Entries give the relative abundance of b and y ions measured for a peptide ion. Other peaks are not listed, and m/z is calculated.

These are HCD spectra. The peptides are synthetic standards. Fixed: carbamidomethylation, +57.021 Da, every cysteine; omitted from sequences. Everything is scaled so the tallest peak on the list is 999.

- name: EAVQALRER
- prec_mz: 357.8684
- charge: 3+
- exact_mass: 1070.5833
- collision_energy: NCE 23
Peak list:
175.1190;29 (y1)
201.0870;8 (b2)
230.6350;24 (y3++)
287.1770;75 (y4++)
322.6956;620 (y5++)
386.7249;999 (y6++)
436.2591;539 (y7++)
471.7776;91 (y8++)

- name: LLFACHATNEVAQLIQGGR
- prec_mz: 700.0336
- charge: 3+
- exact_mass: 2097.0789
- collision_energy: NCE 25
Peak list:
227.1754;300 (b2)
232.1404;29 (y2)
265.6559;41 (y5++)
289.1619;319 (y3)
322.1979;21 (y6++)
374.2438;64 (b3)
386.2272;112 (y7++)
417.2205;522 (y4)
421.7458;111 (y8++)
445.2809;20 (b4)
471.2800;23 (y9++)
514.7527;33 (b9++)
530.3045;999 (y5)
579.2740;730 (b10++)
628.8082;318 (b11++)
643.3886;592 (y6)
664.3268;266 (b12++)
678.8651;49 (y13++)
728.3561;405 (b13++)
747.3946;49 (y14++)
771.4471;474 (y7)
784.8981;267 (b14++)
813.4076;32 (b7)
827.4099;49 (y15++)
841.4402;26 (b15++)
842.4843;679 (y8)
862.9285;84 (y16++)
905.4694;27 (b16++)
914.4553;84 (b8)
936.4627;392 (y17++)
993.0047;43 (y18++)
1028.4982;29 (b9)
1157.5408;266 (b10)
1256.6093;141 (b11)
1327.6464;118 (b12)
1455.7050;43 (b13)

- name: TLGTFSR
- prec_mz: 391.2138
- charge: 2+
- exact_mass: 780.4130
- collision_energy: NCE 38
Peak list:
175.1190;999 (y1)
215.1390;122 (b2)
262.1510;339 (y2)
409.2194;184 (y3)
510.2671;121 (y4)
567.2885;860 (y5)

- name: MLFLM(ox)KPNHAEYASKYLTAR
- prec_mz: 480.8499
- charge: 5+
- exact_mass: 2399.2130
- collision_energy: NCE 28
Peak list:
175.1190;67 (y1)
245.1318;264 (b2)
246.1561;56 (y2)
312.1792;127 (y5++)
347.2037;603 (y3)
376.2267;67 (y6++)
392.2002;44 (b3)
419.7427;105 (y7++)
443.5545;25 (b11+++)
455.2613;141 (y8++)
460.2878;550 (y4)
505.2843;30 (b4)
536.7929;311 (y9++)
540.9425;337 (y14+++)
583.6408;262 (y15+++)
600.3068;62 (b10++)
601.3142;244 (y10++)
623.3511;538 (y5)
632.6526;584 (y16+++)
636.8328;198 (y11++)
670.3473;999 (y17+++)
705.3622;137 (y12++)
719.3701;316 (y18+++)
762.3837;46 (y13++)
810.9101;235 (y14++)
838.4781;86 (y7)
874.9576;82 (y15++)
909.5153;39 (y8)
1201.6212;40 (y10)